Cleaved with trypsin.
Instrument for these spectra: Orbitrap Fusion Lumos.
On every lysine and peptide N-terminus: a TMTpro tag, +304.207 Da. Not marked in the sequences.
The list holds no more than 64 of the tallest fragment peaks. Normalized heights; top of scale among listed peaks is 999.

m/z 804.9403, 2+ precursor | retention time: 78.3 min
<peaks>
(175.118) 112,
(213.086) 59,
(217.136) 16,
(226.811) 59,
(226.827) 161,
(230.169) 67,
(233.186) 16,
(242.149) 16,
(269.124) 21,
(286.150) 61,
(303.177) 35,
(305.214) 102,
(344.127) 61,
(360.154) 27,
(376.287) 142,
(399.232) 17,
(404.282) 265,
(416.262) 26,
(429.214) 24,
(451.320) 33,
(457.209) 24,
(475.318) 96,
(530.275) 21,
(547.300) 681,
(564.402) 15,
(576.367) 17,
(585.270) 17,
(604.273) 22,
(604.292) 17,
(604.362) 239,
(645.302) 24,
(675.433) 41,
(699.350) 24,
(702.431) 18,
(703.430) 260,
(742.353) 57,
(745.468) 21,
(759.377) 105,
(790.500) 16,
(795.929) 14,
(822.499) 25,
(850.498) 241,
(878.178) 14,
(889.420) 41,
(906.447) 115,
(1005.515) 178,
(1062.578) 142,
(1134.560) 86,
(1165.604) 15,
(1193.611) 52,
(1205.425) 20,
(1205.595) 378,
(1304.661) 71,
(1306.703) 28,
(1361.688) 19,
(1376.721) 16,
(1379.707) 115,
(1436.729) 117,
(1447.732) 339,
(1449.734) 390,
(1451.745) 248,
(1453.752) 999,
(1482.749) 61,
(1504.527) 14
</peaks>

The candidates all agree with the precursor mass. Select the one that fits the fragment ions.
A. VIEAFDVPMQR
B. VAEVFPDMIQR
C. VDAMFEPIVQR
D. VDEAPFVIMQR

Result: B, VAEVFPDMIQR.

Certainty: 0.99
Identified fragments:
175.118 → y1
303.177 → y2
416.262 → y3
547.300 → y4
759.377 → y6
906.447 → y7
1005.515 → y8
1134.560 → y9
1205.595 → y10
404.282 → b1
475.318 → b2
604.362 → b3
703.430 → b4
850.498 → b5
1062.578 → b7
1193.611 → b8
1306.703 → b9
286.150 → y2-NH3
399.232 → y3-NH3
530.275 → y4-NH3
645.302 → y5-NH3
742.353 → y6-NH3
889.420 → y7-NH3
376.287 → a1
576.367 → a3
675.433 → a4
822.499 → a5
795.929 → precursor-H2O++
213.086 → PD internal
242.149 → IQ internal
344.127 → PDM internal
360.154 → FPD internal
457.209 → PDMI internal
585.270 → PDMIQ internal
305.214 → intact tag